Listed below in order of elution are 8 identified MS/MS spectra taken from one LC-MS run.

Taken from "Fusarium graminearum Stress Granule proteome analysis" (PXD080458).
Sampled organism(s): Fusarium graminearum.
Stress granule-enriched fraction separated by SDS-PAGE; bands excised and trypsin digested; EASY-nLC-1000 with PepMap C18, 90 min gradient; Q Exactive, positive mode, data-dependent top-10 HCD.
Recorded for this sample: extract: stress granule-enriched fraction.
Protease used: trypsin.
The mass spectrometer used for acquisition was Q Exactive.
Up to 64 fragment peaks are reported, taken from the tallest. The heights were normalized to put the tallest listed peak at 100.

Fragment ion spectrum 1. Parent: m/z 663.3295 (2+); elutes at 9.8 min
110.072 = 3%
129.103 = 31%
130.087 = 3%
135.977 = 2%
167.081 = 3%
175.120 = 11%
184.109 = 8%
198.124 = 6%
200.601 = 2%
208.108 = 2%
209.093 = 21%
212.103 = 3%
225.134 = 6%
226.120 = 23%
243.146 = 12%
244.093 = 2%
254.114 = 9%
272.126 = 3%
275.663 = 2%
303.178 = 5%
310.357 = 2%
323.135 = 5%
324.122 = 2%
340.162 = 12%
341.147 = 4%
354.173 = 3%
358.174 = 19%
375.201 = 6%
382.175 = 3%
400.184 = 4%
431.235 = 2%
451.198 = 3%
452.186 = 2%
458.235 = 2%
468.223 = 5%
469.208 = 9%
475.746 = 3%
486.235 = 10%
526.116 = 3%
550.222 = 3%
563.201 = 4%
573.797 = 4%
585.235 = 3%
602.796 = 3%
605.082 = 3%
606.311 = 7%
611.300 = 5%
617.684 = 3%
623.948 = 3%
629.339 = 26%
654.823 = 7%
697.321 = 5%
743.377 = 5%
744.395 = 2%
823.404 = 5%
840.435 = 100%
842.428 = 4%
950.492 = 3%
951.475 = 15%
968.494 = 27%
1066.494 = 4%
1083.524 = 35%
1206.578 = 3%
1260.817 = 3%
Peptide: NKDQPNPTQQR - firm
Fragment assignments: 175.120 is y1, 303.178 is y2, 431.235 is y3, 629.339 is y5, 743.377 is y6, 840.435 is y7, 968.494 is y8, 1083.524 is y9, 606.311 is y10^2+, 243.146 is b2, 358.174 is b3, 486.235 is b4, 697.321 is b6, 823.404 is y7-NH3, 950.492 is y8-H2O, 951.475 is y8-NH3, 475.746 is y8-H2O^2+, 1066.494 is y9-NH3, 225.134 is b2-H2O, 226.120 is b2-NH3, 340.162 is b3-H2O, 341.147 is b3-NH3, 468.223 is b4-H2O, 469.208 is b4-NH3, 458.235 is a4, 654.823 is p-NH3^2+, 184.109 is internal PN-CO, 212.103 is internal PN, 244.093 is internal DQ

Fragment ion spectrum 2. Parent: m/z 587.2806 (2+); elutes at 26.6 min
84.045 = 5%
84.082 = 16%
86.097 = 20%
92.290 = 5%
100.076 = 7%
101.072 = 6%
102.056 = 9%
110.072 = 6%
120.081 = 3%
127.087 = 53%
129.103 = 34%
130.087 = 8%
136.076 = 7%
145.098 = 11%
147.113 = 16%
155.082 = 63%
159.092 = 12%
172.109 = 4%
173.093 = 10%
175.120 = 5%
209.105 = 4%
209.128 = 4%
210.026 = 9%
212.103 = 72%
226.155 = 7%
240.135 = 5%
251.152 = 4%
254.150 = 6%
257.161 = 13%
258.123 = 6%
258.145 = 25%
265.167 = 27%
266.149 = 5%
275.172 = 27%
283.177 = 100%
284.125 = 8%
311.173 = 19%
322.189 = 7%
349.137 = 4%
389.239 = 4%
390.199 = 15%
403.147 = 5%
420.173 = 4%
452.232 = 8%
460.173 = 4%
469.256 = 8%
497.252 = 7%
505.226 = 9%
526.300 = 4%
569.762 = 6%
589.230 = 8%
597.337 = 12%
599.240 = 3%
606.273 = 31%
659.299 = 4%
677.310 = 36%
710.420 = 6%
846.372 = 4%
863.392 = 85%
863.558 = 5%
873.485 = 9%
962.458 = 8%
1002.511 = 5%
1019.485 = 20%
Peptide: GPGVWATDDQK - firm
Fragment assignments: 147.113 is y1, 275.172 is y2, 390.199 is y3, 505.226 is y4, 606.273 is y5, 677.310 is y6, 863.392 is y7, 962.458 is y8, 1019.485 is y9, 155.082 is b2, 212.103 is b3, 311.173 is b4, 497.252 is b5, 129.103 is y1-H2O, 130.087 is y1-NH3, 257.161 is y2-H2O, 258.145 is y2-NH3, 659.299 is y6-H2O, 846.372 is y7-NH3, 127.087 is a2, 283.177 is a4, 469.256 is a5, 145.098 is internal AT-CO, 173.093 is internal AT, 254.150 is internal PGV, 258.123 is internal WA, 403.147 is internal ATDD, 84.045 is immonium Q-NH3, 84.082 is immonium K-NH3, 101.072 is immonium Q, 159.092 is immonium W

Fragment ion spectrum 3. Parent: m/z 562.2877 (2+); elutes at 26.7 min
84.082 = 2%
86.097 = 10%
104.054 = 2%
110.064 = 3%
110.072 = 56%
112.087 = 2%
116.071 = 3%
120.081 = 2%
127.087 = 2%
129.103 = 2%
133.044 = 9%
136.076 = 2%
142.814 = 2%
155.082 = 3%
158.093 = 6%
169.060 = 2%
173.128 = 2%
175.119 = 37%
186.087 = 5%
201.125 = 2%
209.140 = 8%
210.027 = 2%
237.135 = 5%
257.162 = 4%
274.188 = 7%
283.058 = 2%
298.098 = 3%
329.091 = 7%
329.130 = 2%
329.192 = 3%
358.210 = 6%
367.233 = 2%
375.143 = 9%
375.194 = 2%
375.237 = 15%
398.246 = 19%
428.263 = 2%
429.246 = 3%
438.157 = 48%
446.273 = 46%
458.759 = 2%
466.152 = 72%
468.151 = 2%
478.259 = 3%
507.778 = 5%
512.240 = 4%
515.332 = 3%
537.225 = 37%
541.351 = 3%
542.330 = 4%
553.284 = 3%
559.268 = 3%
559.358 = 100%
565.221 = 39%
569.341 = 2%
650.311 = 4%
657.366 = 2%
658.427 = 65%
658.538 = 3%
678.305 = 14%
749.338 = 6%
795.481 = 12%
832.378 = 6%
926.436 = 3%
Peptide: (pyro)-QGC(cam)HVIATVR - firm
Fragment assignments: 175.119 is y1, 274.188 is y2, 375.237 is y3, 446.273 is y4, 559.358 is y5, 658.427 is y6, 795.481 is y7, 398.246 is y7^2+, 478.259 is y8^2+, 169.060 is b2, 329.091 is b3, 466.152 is b4, 565.221 is b5, 678.305 is b6, 749.338 is b7, 158.093 is y1-NH3, 257.162 is y2-NH3, 358.210 is y3-NH3, 428.263 is y4-H2O, 429.246 is y4-NH3, 541.351 is y5-H2O, 542.330 is y5-NH3, 832.378 is b8-H2O, 438.157 is a4, 537.225 is a5, 650.311 is a6, 553.284 is p-H2O^2+, 173.128 is internal TV-CO, 201.125 is internal TV, 209.140 is internal HV-CO, 237.135 is internal HV, 298.098 is internal C(cam)H, 86.097 is immonium L/I, 110.072 is immonium H, 112.087 is immonium R-NH3, 133.044 is immonium C(cam)

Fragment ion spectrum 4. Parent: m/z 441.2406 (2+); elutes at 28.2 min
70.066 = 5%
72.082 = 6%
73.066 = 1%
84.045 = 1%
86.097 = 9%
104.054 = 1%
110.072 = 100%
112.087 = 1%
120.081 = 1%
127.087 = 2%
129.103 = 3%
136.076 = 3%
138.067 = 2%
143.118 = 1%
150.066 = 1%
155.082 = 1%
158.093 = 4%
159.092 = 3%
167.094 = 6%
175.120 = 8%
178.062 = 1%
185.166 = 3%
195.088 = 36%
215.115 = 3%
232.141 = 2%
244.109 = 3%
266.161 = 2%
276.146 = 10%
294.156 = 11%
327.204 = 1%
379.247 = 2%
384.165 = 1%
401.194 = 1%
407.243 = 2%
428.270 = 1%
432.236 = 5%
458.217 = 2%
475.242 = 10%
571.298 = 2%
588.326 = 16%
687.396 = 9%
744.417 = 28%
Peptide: HGVIGWGR - firm
Fragment assignments: 175.120 is y1, 232.141 is y2, 475.242 is y4, 588.326 is y5, 687.396 is y6, 744.417 is y7, 195.088 is b2, 294.156 is b3, 407.243 is b4, 158.093 is y1-NH3, 215.115 is y2-NH3, 401.194 is y3-NH3, 458.217 is y4-NH3, 571.298 is y5-NH3, 276.146 is b3-H2O, 167.094 is a2, 266.161 is a3, 379.247 is a4, 432.236 is p-H2O^2+, 244.109 is internal GW, 327.204 is internal GVIG, 72.082 is immonium V, 86.097 is immonium L/I, 110.072 is immonium H, 112.087 is immonium R-NH3, 159.092 is immonium W

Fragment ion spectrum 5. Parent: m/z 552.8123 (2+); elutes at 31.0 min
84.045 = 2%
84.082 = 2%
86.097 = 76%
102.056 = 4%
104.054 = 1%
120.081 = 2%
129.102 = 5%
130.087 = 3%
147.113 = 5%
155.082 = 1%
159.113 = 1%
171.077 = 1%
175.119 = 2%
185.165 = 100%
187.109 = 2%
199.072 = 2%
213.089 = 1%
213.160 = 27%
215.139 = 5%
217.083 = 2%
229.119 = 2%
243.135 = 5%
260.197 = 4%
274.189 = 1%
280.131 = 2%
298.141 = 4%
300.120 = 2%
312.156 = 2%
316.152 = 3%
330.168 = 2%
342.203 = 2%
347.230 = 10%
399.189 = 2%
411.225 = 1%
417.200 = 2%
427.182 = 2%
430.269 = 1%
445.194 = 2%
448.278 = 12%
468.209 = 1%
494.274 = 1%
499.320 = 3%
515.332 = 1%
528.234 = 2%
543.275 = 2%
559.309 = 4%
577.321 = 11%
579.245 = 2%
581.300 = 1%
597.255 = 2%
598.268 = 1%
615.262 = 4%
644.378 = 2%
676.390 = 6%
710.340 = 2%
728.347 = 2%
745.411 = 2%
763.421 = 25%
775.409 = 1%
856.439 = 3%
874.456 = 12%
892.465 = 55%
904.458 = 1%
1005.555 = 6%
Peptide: VIESVETSLK - firm
Fragment assignments: 147.113 is y1, 260.197 is y2, 347.230 is y3, 448.278 is y4, 577.321 is y5, 676.390 is y6, 763.421 is y7, 892.465 is y8, 1005.555 is y9, 213.160 is b2, 342.203 is b3, 129.102 is y1-H2O, 130.087 is y1-NH3, 430.269 is y4-H2O, 559.309 is y5-H2O, 745.411 is y7-H2O, 874.456 is y8-H2O, 494.274 is y9-H2O^2+, 411.225 is b4-H2O, 185.165 is a2, 159.113 is internal SV-CO, 187.109 is internal SV, 199.072 is internal ES-H2O, 215.139 is internal IE-CO, 217.083 is internal ES, 229.119 is internal VE, 243.135 is internal IE, 298.141 is internal ESV-H2O, 312.156 is internal IES-H2O, 316.152 is internal ESV, 330.168 is internal IES, 417.200 is internal SVET, 445.194 is internal ESVE, 84.045 is immonium E-H2O, 84.082 is immonium K-NH3, 86.097 is immonium L/I, 102.056 is immonium E

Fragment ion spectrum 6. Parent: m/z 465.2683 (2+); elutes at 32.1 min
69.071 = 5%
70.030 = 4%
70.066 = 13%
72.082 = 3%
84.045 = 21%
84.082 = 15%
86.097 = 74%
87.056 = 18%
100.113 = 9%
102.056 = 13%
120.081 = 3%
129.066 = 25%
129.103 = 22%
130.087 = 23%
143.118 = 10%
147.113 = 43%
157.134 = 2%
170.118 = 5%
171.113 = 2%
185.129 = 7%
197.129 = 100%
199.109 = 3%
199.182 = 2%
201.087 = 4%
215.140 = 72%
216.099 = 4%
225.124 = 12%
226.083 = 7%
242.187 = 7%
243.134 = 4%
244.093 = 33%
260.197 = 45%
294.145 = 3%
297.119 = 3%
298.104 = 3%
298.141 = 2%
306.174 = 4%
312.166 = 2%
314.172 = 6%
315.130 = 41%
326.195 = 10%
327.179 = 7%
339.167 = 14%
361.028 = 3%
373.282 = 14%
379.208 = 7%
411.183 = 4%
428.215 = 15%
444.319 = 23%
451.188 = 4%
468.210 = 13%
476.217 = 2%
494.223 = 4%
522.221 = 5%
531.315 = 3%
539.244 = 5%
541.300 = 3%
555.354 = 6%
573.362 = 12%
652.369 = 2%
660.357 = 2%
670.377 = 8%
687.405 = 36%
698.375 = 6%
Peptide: EINEAILK - firm
Fragment assignments: 147.113 is y1, 260.197 is y2, 373.282 is y3, 444.319 is y4, 573.362 is y5, 687.405 is y6, 243.134 is b2, 129.103 is y1-H2O, 130.087 is y1-NH3, 242.187 is y2-H2O, 555.354 is y5-H2O, 670.377 is y6-NH3, 225.124 is b2-H2O, 339.167 is b3-H2O, 468.210 is b4-H2O, 539.244 is b5-H2O, 102.056 is a1, 215.140 is a2, 157.134 is internal AI-CO, 185.129 is internal AI, 201.087 is internal EA, 216.099 is internal NE-CO, 226.083 is internal NE-H2O, 244.093 is internal NE, 297.119 is internal NEA-H2O, 314.172 is internal EAI, 315.130 is internal NEA, 428.215 is internal INEA, 84.045 is immonium E-H2O, 84.082 is immonium K-NH3, 86.097 is immonium L/I, 87.056 is immonium N

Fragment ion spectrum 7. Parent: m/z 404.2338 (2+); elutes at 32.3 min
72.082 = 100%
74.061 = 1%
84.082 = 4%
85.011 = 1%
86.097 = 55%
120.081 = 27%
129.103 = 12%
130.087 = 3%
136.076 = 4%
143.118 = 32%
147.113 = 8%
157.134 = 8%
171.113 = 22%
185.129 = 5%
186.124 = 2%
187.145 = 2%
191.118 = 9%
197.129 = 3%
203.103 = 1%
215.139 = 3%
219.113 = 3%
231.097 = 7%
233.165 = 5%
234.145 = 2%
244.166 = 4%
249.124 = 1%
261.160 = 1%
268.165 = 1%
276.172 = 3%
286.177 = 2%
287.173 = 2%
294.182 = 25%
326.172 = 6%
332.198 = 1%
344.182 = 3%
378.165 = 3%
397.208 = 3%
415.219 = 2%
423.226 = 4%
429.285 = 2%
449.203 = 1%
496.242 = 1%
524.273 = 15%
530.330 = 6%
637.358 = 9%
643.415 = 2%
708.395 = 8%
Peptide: VAITEFK - firm
Fragment assignments: 147.113 is y1, 294.182 is y2, 423.226 is y3, 524.273 is y4, 637.358 is y5, 708.395 is y6, 171.113 is b2, 129.103 is y1-H2O, 130.087 is y1-NH3, 276.172 is y2-H2O, 143.118 is a2, 157.134 is internal AI-CO, 185.129 is internal AI, 187.145 is internal IT-CO, 197.129 is internal IT-H2O, 203.103 is internal TE-CO, 215.139 is internal IT, 231.097 is internal TE, 268.165 is internal AIT-H2O, 286.177 is internal AIT, 326.172 is internal ITE-H2O, 344.182 is internal ITE, 378.165 is internal TEF, 415.219 is internal AITE, 72.082 is immonium V, 74.061 is immonium T, 84.082 is immonium K-NH3, 86.097 is immonium L/I, 120.081 is immonium F

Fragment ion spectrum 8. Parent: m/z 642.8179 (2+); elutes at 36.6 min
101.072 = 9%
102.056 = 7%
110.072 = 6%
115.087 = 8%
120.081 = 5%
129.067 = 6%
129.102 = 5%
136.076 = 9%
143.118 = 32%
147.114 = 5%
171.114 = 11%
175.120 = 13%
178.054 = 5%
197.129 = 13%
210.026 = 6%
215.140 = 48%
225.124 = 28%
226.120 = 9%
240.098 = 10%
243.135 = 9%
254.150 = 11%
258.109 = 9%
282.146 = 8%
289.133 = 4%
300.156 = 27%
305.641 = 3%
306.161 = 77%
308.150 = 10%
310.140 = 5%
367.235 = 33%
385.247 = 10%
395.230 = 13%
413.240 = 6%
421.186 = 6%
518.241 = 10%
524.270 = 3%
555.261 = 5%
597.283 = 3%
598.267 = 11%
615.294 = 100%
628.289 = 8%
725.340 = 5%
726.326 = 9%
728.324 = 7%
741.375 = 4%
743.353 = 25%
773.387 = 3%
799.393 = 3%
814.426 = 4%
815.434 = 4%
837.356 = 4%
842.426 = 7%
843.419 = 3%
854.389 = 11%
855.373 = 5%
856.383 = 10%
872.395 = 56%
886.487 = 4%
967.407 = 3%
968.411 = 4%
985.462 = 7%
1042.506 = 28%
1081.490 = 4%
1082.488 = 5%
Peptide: ELGIEQPPDMR - firm
Fragment assignments: 175.120 is y1, 306.161 is y2, 421.186 is y3, 518.241 is y4, 615.294 is y5, 308.150 is y5^2+, 743.353 is y6, 872.395 is y7, 1042.506 is y9, 243.135 is b2, 300.156 is b3, 413.240 is b4, 289.133 is y2-NH3, 597.283 is y5-H2O, 598.267 is y5-NH3, 725.340 is y6-H2O, 726.326 is y6-NH3, 854.389 is y7-H2O, 855.373 is y7-NH3, 225.124 is b2-H2O, 282.146 is b3-H2O, 395.230 is b4-H2O, 524.270 is b5-H2O, 102.056 is a1, 215.140 is a2, 385.247 is a4, 143.118 is internal LG-CO, 171.114 is internal LG, 226.120 is internal QP, 240.098 is internal EQ-H2O, 258.109 is internal EQ, 310.140 is internal PPD, 101.072 is immonium Q